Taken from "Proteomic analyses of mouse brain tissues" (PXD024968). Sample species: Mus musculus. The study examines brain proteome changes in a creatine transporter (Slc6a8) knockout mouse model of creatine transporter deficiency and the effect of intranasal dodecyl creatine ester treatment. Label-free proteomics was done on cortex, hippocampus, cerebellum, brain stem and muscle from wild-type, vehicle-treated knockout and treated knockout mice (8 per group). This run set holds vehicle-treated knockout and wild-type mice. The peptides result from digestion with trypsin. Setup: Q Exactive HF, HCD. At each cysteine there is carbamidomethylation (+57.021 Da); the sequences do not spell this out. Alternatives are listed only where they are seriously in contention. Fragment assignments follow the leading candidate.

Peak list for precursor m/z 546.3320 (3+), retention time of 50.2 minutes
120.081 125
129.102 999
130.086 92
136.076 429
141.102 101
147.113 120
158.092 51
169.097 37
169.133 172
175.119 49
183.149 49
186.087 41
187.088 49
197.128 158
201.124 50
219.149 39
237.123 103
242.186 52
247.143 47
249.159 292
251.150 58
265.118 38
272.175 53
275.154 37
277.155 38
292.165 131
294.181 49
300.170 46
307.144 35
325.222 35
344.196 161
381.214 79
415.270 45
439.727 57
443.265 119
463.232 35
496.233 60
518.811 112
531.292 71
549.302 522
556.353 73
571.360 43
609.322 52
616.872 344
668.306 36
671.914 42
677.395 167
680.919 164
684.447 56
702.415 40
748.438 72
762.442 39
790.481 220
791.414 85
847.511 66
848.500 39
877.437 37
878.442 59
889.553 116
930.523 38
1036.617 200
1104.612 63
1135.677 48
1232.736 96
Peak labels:
immonium F 120.081
y1-H2O 129.102
y1-NH3 130.086
immonium Y 136.076
PA-CO internal 141.102
y1 147.113
PA internal 169.097
PV-CO internal 169.133
PV internal 197.128
VF-CO internal 219.149
LK internal 242.186
VF internal 247.143
a2 249.159
y5 2+ 275.154
b2 277.155
YK internal 292.165
y2 294.181
KPV internal 325.222
PVF internal 344.196
y3 381.214
PVFV internal 443.265
y9 2+ 518.811
y5-H2O 531.292
y5 549.302
y11 2+ 616.872
y12-H2O 2+ 671.914
y6 677.395
y12 2+ 680.919
PVFVLK internal 684.447
b6 748.438
y13 2+ 762.442
y7 790.481
b7 847.511
y8 889.553
y9 1036.617
y10 1135.677
y11 1232.736
Likeliest peptide: LYKPVFVLKPASFK, almost certain, 99%
Modified residues: none
Matched intensity: 80%
Bonds covered: 12 of 13
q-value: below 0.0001
Precursor neutral mass: 1635.974 Da
Residues the ladder does not order: P10-A11